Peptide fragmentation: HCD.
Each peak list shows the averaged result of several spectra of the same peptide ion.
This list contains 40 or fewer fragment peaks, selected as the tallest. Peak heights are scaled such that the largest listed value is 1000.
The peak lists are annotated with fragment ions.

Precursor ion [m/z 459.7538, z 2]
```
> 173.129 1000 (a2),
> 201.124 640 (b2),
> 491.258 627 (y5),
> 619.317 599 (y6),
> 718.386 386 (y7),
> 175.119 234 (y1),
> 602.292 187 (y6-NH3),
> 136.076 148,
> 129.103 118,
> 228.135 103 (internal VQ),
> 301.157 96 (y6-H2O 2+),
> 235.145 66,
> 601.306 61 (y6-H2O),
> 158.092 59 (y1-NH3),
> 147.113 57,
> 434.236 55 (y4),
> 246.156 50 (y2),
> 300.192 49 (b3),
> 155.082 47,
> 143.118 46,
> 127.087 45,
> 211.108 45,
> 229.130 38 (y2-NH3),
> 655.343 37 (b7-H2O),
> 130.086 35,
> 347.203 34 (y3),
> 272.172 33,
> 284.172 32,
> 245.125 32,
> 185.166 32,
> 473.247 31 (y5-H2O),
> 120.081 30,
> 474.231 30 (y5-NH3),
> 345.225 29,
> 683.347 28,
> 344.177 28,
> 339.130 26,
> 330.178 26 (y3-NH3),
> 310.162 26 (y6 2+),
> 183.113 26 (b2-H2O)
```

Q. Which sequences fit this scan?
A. SLVQGSTAR
Confidence: 99%

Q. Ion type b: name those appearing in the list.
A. b2 and b3.

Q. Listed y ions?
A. y1, y2, y3, y4, y5, y6 and y7.